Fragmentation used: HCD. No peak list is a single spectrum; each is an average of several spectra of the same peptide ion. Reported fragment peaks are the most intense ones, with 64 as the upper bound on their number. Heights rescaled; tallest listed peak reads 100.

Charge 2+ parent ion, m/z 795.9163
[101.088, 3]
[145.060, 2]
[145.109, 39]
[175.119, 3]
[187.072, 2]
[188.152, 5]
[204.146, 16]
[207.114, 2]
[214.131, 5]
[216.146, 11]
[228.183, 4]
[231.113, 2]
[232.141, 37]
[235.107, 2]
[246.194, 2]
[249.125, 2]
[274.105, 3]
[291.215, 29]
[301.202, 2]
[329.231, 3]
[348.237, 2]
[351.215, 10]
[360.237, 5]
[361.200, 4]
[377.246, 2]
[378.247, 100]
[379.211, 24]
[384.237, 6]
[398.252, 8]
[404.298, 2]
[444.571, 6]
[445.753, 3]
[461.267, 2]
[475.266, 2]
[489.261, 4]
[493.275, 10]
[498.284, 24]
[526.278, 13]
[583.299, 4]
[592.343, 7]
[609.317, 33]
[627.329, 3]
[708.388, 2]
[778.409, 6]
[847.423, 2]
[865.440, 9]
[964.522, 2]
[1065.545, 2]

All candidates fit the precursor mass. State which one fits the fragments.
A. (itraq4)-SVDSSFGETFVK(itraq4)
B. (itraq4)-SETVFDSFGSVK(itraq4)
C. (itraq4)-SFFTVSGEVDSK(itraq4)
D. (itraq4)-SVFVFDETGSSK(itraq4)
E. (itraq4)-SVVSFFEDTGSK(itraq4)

Final answer: C, (itraq4)-SFFTVSGEVDSK(itraq4). Matching the b and y ions to the spectrum gives 2 for A, 3 for B, 10 for C, 3 for D and 3 for E.

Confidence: firm
Peaks accounted for:
mz,ion
291.22,y1
378.25,y2
493.28,y3
592.34,y4
778.41,y6
865.44,y7
232.14,b1
379.21,b2
526.28,b3
627.33,b4
360.24,y2-H2O
475.27,y3-H2O
847.42,y7-H2O
361.20,b2-H2O
609.32,b4-H2O
708.39,b5-H2O
204.15,a1
351.22,a2
498.28,a3
145.06,internal SG
187.07,internal GE
231.11,internal FT-H2O
249.13,internal FT
274.11,internal SGE
145.11,cleaved tag